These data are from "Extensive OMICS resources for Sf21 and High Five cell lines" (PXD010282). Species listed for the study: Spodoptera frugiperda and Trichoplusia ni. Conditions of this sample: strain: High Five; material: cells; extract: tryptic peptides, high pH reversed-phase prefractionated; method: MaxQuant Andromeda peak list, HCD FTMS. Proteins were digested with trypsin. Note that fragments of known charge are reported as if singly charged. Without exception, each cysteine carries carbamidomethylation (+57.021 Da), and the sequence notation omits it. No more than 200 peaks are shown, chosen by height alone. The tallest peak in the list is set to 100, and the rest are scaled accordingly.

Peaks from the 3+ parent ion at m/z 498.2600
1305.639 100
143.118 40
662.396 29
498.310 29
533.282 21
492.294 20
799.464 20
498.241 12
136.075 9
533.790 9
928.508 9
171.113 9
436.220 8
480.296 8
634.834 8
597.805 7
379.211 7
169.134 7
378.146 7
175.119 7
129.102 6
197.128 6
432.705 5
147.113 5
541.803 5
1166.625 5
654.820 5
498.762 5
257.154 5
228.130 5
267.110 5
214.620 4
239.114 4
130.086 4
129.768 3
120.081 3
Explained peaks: 175.12 = y1; 379.21 = y3; 492.29 = y4; 662.40 = y6; 799.46 = y7; 928.51 = y8; 533.28 = y9++; 597.81 = y10++; 171.11 = b2; 1305.64 = y11-NH3; 143.12 = a2; 239.11 = int EH-CO; 267.11 = int EH; 120.08 = immonium F
Top hit: AVQEHEHGILGFR
ID confidence: 99%
Other candidates: none found
Modified residues: none | Chemical formula: C66H101N21O19 | Error: -0.1 ppm | Share of listed intensity explained: 64% | Cleavages seen: 9 of 12 | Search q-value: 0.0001